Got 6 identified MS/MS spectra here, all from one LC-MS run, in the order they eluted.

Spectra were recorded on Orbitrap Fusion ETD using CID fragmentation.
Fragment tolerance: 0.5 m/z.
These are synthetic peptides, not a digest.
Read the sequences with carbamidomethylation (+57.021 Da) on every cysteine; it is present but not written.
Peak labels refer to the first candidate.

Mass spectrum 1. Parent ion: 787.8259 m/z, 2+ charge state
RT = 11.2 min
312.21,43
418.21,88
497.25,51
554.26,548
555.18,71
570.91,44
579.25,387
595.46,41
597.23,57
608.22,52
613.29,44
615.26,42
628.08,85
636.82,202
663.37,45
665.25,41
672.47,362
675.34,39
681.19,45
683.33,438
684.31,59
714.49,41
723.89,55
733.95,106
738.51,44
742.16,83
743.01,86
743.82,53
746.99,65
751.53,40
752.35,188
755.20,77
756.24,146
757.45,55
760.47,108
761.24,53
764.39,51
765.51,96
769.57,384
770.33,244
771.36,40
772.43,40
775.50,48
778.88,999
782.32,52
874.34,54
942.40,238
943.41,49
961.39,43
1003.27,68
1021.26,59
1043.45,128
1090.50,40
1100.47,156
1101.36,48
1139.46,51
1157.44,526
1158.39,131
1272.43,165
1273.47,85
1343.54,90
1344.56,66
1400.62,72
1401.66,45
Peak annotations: y2 at 312.21, y5 at 497.25, y6 at 554.26, y7 at 683.33, y8 at 782.32, y9 at 942.40, y10 at 1043.45, y11 at 1100.47, y12 at 1157.44, y12^2 at 579.25, y13 at 1272.43, y13^2 at 636.82, y14 at 1343.54, y14^2 at 672.47, y15^2 at 752.35, b4 at 418.21, b10 at 1021.26, b15 at 1400.62, y7-18 at 665.25, y8-18 at 764.39, y12-18 at 1139.46, b7-18 at 615.26, b9-18 at 874.34, b10-18 at 1003.27, precursor-18^2 at 778.88, y6+i at 555.18, y7+i at 684.31, y9+i at 943.41, y11+i at 1101.36, y12+i at 1158.39, y13+i at 1273.47, y14+i at 1344.56, b15+i at 1401.66
Top candidate: ACAN[Deamidated]GGTCVEGGGAHR
Match confidence: very strong
Modified residues: deamidation on N4

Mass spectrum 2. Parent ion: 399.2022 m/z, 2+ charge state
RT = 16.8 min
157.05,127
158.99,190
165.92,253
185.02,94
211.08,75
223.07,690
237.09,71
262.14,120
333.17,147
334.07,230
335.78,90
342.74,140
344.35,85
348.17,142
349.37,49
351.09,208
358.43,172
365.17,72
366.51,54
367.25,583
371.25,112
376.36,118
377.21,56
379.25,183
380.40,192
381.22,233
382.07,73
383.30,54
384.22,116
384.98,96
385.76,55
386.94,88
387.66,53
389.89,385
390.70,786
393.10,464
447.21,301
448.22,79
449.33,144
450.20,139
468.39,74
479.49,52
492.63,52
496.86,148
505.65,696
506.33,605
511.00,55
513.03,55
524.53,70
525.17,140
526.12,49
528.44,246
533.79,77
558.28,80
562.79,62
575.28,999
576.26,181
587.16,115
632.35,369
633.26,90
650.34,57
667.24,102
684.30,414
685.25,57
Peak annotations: y1 at 165.92, y2 at 223.07, y3 at 351.09, y4 at 450.20, y5 at 587.16, y6 at 684.30, y6^2 at 342.74, b2 at 211.08, b3 at 348.17, b4 at 447.21, b5 at 575.28, b6 at 632.35, y3-18 at 333.17, y3-17 at 334.07, y6-17 at 667.24, b5-17 at 558.28, precursor-18^2 at 389.89, b4+i at 448.22, b5+i at 576.26, b6+i at 633.26, y6+i at 685.25
Top candidate: IPHVQGM[Oxidation]
Match confidence: very strong
Modified residues: oxidation on M7; Cleavage: one end was not made by the enzyme

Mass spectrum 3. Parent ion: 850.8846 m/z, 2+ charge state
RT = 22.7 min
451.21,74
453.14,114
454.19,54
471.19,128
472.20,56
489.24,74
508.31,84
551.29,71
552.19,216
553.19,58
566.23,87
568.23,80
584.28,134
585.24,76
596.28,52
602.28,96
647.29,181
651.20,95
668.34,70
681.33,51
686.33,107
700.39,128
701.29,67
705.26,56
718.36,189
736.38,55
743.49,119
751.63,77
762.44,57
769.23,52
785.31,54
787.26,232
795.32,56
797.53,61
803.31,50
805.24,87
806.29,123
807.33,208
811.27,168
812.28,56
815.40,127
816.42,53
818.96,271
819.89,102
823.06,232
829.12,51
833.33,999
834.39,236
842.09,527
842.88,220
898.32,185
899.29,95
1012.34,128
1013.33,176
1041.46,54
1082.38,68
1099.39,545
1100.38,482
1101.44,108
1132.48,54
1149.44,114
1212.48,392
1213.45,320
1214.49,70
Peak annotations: y3 at 451.21, y4 at 552.19, y5 at 651.20, y6 at 811.27, y7 at 898.32, y8 at 1012.34, y9 at 1099.39, y10 at 1212.48, y13^2 at 743.49, y14^2 at 807.33, b5 at 489.24, b6 at 602.28, b8 at 803.31, b11 at 1149.44, y9-17 at 1082.38, b5-18 at 471.19, b6-18 at 584.28, b8-18 at 785.31, b11-17 at 1132.48, precursor-18^2 at 842.09, y4+i at 553.19, y6+i at 812.28, y7+i at 899.29, y9+i at 1100.38, y10+i at 1213.45
Top candidate: SQSSVISNSCVTM[Oxidation]ER
Match confidence: very strong
Modified residues: oxidation on M13; Cleavage: one end was not made by the enzyme

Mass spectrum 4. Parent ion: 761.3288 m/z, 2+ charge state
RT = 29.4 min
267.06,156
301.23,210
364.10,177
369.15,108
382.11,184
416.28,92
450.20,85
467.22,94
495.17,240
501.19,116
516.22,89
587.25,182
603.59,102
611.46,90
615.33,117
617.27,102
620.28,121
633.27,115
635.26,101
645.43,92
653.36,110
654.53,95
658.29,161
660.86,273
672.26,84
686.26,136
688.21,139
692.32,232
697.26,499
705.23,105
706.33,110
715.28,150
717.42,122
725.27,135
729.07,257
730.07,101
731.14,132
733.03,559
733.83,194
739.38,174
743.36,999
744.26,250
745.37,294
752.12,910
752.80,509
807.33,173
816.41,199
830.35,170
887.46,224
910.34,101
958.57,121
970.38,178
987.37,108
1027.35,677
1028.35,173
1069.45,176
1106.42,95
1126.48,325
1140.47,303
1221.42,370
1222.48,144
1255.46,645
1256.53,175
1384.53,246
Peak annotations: y3 at 301.23, y4 at 416.28, y6 at 692.32, y7 at 807.33, y8 at 970.38, y9 at 1027.35, y10 at 1140.47, y11 at 1255.46, y12 at 1384.53, b2 at 267.06, b3 at 382.11, b4 at 495.17, b6 at 715.28, b7 at 830.35, b9 at 1106.42, b10 at 1221.42, b3-18 at 364.10, b6-18 at 697.26, a4 at 467.22, precursor-18^2 at 752.12, y9+i at 1028.35, b10+i at 1222.48, y11+i at 1256.53
Top candidate: HEDIGYDFEDGPK
Match confidence: very strong
Modified residues: none; Cleavage: one end was not made by the enzyme

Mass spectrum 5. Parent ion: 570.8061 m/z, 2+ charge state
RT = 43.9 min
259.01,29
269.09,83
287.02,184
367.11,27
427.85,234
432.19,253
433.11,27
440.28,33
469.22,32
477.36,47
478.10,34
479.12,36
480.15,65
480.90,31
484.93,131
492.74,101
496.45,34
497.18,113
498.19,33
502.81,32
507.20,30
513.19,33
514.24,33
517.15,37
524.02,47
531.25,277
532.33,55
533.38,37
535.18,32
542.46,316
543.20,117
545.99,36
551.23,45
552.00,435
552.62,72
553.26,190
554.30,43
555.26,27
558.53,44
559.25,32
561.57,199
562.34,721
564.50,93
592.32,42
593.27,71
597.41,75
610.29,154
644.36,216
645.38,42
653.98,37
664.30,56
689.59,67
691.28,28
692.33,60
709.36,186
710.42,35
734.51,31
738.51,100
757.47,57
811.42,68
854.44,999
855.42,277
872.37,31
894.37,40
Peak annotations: y3 at 432.19, y4 at 531.25, y5 at 644.36, y6 at 757.47, y7 at 854.44, y7^2 at 427.85, y8^2 at 484.93, b3 at 287.02, b5 at 497.18, b6 at 610.29, b7 at 709.36, b8 at 872.37, b4-17 at 367.11, b5-18 at 479.12, b5-17 at 480.15, b6-18 at 592.32, b6-17 at 593.27, b7-18 at 691.28, b7-17 at 692.33, a3 at 259.01, a5 at 469.22, y2 or b3-18 at 269.09, precursor-18^2 at 561.57, y3+i at 433.11, b5+i at 498.19, y4+i at 532.33, y5+i at 645.38, b7+i at 710.42
Top candidate: DGNPIIVYLH
Match confidence: very strong
Modified residues: none; Cleavage: one end was not made by the enzyme

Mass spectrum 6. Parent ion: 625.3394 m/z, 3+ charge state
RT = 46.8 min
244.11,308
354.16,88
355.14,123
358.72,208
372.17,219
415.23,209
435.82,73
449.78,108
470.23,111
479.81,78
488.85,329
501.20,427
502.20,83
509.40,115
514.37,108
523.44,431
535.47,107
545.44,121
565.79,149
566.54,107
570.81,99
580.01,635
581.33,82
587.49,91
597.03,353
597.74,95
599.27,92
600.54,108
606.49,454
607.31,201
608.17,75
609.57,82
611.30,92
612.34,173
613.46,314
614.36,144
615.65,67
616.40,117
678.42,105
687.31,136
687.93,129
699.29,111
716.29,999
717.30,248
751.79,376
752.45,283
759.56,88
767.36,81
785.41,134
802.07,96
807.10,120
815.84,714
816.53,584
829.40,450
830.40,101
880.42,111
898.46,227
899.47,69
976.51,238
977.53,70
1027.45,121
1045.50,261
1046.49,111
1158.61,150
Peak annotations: y2 at 244.11, y3 at 372.17, y4 at 501.20, y6 at 716.29, y6^2 at 358.72, y7 at 829.40, y7^2 at 415.23, y8 at 976.51, y8^2 at 488.85, y9^2 at 545.44, y12^2 at 759.56, b4 at 470.23, b5 at 599.27, b6 at 785.41, b7 at 898.46, b7^2 at 449.78, b8 at 1045.50, b8^2 at 523.44, b9 at 1158.61, b9^2 at 580.01, b11^2 at 687.31, b12^2 at 751.79, b13^2 at 815.84, y3-18 at 354.16, y3-17 at 355.14, y5-18 at 611.30, y6-17 at 699.29, y8-18^2 at 479.81, b5-18 at 581.33, b6-18 at 767.36, b7-18 at 880.42, b8-18^2 at 514.37, b9-18^2 at 570.81, b11-18^2 at 678.42, b13-18^2 at 807.10, y4+i at 502.20, y6+i at 717.30, y7+i at 830.40, b7+i at 899.47, y8+i at 977.53, b8+i at 1046.49
Top candidate: EKVLEWLFISQEQPK
Match confidence: very strong
Modified residues: none; Cleavage: one end was not made by the enzyme